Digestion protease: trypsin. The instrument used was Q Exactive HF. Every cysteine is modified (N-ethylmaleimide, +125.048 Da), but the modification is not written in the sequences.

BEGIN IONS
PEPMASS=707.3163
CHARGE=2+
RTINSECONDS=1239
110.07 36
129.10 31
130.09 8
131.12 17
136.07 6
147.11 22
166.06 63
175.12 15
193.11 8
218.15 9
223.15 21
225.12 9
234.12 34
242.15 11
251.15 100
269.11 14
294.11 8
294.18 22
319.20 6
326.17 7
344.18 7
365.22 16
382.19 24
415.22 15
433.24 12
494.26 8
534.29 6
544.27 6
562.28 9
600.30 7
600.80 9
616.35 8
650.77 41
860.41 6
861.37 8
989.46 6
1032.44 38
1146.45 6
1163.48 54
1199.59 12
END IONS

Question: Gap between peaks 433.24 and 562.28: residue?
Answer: Peak-to-peak difference 129.04; matches glutamate (E), residue mass 129.04.

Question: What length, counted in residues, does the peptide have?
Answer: A total of 12 residues.

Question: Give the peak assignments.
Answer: 147.11 y1 +K | 218.15 y2 +A | 319.20 y3 +T | 433.24 y4 +N | 562.28 y5 +E | 861.37 y7 +CA | 1032.44 y9 +GN | 1163.48 y10 +M | 650.77 y11 2+ +H | 251.15 b2 +IH | 382.19 b3 +M | 129.10 y1-H2O | 130.09 y1-NH3 | 544.27 y5-H2O | 1146.45 y10-NH3 | 223.15 a2 | 269.11 internal HM | 110.07 immonium H

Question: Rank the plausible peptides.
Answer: IHMGNCAENTAK, probability 99%

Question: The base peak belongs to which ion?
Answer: For m/z 251.15, the assignment is b2: the first 2 residues (IH), charge 1+.